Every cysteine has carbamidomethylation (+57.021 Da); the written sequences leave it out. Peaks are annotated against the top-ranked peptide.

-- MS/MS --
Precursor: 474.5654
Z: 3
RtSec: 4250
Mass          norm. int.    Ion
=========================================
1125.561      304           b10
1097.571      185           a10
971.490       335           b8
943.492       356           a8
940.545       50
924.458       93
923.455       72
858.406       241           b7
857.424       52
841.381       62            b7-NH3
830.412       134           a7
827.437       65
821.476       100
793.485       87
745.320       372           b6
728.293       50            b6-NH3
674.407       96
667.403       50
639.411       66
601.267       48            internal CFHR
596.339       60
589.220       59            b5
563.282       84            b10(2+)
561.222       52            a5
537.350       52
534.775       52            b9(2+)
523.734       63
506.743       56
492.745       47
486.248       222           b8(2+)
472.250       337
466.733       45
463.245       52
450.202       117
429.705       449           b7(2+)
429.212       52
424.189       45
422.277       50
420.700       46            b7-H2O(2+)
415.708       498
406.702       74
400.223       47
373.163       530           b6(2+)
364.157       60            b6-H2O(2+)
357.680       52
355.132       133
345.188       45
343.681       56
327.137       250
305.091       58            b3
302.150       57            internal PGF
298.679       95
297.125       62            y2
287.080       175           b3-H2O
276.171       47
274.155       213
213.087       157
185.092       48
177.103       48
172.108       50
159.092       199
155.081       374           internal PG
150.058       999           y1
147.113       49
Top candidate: GSCFHRIIPGFM (confident, 99%)
Formula: C64H96N18O15S2
Precursor error: -0.0 ppm
Explained intensity: 59%
Bond coverage: 8 of 11
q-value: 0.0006
Observed mass: 1420.674 Da
Peptide ends: one end was not made by the enzyme
Order not fixed by the main ion series: G1-C3, F4-H5

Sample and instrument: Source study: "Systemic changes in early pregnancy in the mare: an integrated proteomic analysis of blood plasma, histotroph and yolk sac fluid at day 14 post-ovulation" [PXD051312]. The analysed material came from Equus caballus. The peptides result from digestion with trypsin. Fragmented by HCD.